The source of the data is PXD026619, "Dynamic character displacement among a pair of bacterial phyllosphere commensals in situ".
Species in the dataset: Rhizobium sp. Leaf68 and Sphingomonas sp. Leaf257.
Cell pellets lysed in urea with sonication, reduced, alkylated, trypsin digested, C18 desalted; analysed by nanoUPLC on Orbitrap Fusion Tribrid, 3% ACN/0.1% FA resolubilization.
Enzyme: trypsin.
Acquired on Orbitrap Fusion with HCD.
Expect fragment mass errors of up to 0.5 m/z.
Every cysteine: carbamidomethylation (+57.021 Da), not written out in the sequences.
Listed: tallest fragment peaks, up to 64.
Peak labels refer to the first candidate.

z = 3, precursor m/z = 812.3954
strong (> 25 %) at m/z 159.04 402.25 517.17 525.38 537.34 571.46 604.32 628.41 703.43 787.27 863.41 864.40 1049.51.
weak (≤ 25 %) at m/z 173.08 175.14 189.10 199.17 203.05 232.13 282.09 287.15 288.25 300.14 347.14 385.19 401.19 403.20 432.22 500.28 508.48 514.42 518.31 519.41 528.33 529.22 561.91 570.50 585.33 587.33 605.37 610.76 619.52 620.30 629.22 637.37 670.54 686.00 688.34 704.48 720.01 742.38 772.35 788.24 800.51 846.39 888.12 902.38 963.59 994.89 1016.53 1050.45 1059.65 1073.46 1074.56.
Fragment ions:
y5 604.32
y7 863.41
y6 703.43
b10^2 537.34
y8 1049.51
imm. W 159.04
b14^2 or b7 787.27
b12-H2O^2 628.41
y4 517.17
y7 isotope 864.40
y3 402.25
y8^2 525.38
y8 isotope 1050.45
y5 isotope 605.37
b10 1073.46
y6 isotope 704.48
b10-H2O^2 528.33
b12^2 637.37
b4 500.28
y1 175.14
b3 385.19
y2 288.25
b8 902.38
b5 587.33
b6 688.34
y7-NH3 846.39
y7^2 432.22
b9 1016.53
y4 isotope 518.31
y3 isotope 403.20
Peptide candidates:
1. VREDSTVDNGLSLWCVSDNLR (prob. 99%)
Precursor mass error: +4.0 ppm
Explained intensity: 72%
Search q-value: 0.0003
Precursor neutral mass: 2434.164 Da
Stretches of unproven order: V1-E3, V7-D8, L11-S12